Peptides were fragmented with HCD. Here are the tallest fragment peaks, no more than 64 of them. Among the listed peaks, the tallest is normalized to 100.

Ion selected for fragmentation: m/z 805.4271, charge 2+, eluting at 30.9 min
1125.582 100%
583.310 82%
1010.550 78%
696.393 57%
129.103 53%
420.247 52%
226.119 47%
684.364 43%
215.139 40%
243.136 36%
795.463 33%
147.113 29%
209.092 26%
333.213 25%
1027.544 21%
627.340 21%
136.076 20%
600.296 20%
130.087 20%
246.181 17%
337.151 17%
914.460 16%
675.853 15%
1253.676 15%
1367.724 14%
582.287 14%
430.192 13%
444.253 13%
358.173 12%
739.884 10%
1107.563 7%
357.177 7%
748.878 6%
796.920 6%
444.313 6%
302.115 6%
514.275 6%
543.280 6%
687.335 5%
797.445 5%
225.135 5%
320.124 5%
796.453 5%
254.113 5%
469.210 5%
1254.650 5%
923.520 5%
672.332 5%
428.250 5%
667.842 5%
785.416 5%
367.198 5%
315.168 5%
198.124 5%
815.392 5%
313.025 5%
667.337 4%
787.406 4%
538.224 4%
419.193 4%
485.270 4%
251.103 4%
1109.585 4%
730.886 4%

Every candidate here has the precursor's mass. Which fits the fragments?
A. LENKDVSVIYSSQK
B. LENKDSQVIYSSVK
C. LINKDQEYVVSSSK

Option: B; peptide: LENKDSQVIYSSVK. Totals of matched b and y ions: 12 for A, 24 for B and 2 for C.

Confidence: firm
Fragment annotation: y10 = 1125.582; y5 = 583.310; y9 = 1010.550; y6 = 696.393; y1-18 = 129.103; y4 = 420.247; y12^2+ = 684.364; a2 = 215.139; b2 = 243.136; y7 = 795.463; y1 = 147.113; y3 = 333.213; b9 = 1027.544; y11^2+ = 627.340; Imm-Y = 136.076; b5 = 600.296; y1-17 = 130.087; y2 = 246.181; b8 = 914.460; y12-17^2+ = 675.853; y11 = 1253.676; y12 = 1367.724; b5-18 = 582.287; int. DSQV = 430.192; int. NKD = 358.173; y13-18^2+ = 739.884; y10-18 = 1107.563; b3 = 357.177; y13^2+ = 748.878; prec-17^2+ = 796.920; b9^2+ = 514.275; b6 = 687.335; y8 = 923.520; int. SQVI = 428.250; int. SQV = 315.168; b7 = 815.392; b4 = 485.270; int. YS = 251.103